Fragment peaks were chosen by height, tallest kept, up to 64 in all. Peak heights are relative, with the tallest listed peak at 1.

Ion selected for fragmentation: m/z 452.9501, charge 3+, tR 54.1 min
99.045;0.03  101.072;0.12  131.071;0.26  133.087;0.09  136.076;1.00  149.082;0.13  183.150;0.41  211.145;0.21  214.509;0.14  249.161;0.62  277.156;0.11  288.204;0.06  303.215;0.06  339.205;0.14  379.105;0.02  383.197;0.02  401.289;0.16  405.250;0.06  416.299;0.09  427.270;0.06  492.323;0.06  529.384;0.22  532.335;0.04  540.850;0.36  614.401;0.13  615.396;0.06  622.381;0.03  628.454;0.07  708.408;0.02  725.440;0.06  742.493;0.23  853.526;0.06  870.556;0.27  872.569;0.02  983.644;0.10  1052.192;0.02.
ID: IYPLQNVLIRK 0.99
Formula: C64H109N17O15
Precursor mass error: -0.3 ppm
Bond coverage: 9 of 10
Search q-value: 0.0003
Protein: Small ribosomal subunit protein eS1 (RPS3A, O97313)
Residues: 204-214
Measured neutral mass: 1355.828 Da
Order not fixed by the main ion series: R10-K11
Marked peaks: y2 = 303.215; y3 = 416.299; y4 = 529.384; y5 = 628.454; y6 = 742.493; y7 = 870.556; y8 = 983.644; y8++ = 492.323; y9++ = 540.850; y10++ = 622.381; b2 = 277.156; y7-NH3 = 853.526; y7-NH3++ = 427.270; y9-NH3++ = 532.335; a2 = 249.161; int. PL-CO = 183.150; int. PL = 211.145; int. PLQ = 339.205; imm Q = 101.072; imm Y = 136.076

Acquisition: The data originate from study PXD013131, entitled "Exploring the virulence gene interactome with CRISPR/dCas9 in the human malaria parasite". Sample source (organism): Plasmodium falciparum 3D7. Digested with trypsin. Acquired on Q Exactive HF-X with HCD.